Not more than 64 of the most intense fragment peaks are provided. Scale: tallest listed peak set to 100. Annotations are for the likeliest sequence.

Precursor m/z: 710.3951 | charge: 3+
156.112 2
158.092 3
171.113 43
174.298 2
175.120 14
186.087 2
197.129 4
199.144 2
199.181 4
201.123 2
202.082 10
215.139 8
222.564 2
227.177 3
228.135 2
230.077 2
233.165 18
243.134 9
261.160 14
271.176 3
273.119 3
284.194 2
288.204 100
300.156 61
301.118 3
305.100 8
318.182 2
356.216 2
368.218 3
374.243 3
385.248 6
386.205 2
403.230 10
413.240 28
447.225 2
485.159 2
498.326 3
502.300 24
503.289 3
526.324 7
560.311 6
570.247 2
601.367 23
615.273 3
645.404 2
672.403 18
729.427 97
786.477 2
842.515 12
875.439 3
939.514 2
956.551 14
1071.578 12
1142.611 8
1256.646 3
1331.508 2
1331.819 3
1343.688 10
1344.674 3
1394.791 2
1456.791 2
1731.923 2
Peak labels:
288.204  y2
729.427  y7
300.156  b3
171.113  b2
413.240  b4
502.300  y4
601.367  y5
672.403  y6
233.165  int IF-CO
261.160  int IF
956.551  y9
175.120  y1
842.515  y8
1071.578  y10
202.082  int SN
1343.688  y13
403.230  y3
243.134  int IE
1142.611  y11
215.139  int IE-CO
526.324  b5
385.248  a4
199.181  int II-CO
1256.646  y12
158.092  y1-NH3
227.177  int II
374.243  int IIF
273.119  int SNA
271.176  y2-NH3
503.289  int EIIF
498.326  a5
201.123  int LS
230.077  int DN
786.477  b7
386.205  y3-NH3
356.216  y7-H2O++
1456.791  y14
186.087  int NA
939.514  y9-NH3
228.135  int NL
199.144  int VV
Peptide candidates:
1) GIEIIFLSNADNLGAVVDLR [99%]
Chemical formula: C95H157N25O30; Calculated monoisotopic mass: 2128.1528 Da; Organism: Sordaria macrospora

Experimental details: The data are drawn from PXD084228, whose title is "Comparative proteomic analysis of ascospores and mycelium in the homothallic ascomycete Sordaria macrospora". Sample organism: Sordaria macrospora. Enzyme: trypsin. The spectra come from Q Exactive HF, and fragmentation was by HCD.